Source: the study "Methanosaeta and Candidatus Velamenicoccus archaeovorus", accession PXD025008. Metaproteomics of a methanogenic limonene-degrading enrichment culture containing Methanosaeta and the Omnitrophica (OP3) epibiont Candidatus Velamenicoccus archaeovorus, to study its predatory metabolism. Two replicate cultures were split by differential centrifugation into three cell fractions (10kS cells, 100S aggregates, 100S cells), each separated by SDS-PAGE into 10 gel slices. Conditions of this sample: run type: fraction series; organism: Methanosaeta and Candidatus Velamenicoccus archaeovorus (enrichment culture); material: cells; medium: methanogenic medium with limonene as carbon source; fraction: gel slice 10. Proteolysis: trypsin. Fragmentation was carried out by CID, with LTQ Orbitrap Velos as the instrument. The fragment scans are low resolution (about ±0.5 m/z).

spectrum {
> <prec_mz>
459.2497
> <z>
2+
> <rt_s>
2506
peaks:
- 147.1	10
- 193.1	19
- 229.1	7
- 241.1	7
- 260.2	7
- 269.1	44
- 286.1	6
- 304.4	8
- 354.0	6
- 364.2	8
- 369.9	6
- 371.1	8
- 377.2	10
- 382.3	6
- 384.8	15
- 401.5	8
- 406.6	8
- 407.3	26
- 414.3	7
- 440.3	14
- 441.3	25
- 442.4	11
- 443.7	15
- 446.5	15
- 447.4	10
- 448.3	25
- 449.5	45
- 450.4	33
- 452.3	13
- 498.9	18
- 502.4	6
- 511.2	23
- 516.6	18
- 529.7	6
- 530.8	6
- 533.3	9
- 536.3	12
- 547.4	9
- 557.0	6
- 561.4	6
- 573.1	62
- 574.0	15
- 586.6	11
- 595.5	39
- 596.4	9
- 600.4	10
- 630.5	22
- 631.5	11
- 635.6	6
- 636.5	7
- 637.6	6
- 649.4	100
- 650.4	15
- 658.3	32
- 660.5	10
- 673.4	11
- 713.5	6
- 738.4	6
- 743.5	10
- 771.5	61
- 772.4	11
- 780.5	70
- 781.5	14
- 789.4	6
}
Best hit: HMLEFLK
Assignment confidence: firm, 99%
Lower-ranked matches: none
Chemical formula: C43H68N10O10S
Calculated monoisotopic mass: 916.4841 Da
Matched intensity: 41%
Order not fixed by the main ion series: none
Ion assignments: 147.1 = y1; 241.1 = a2; 260.2 = y2; 269.1 = b2; 364.2 = b3-H2O; 407.3 = y3; 511.2 = b4; 536.3 = y4; 649.4 = y5; 650.4 = y5+i; 658.3 = b5; 771.5 = b6; 772.4 = b6+i; 780.5 = y6; 781.5 = y6+i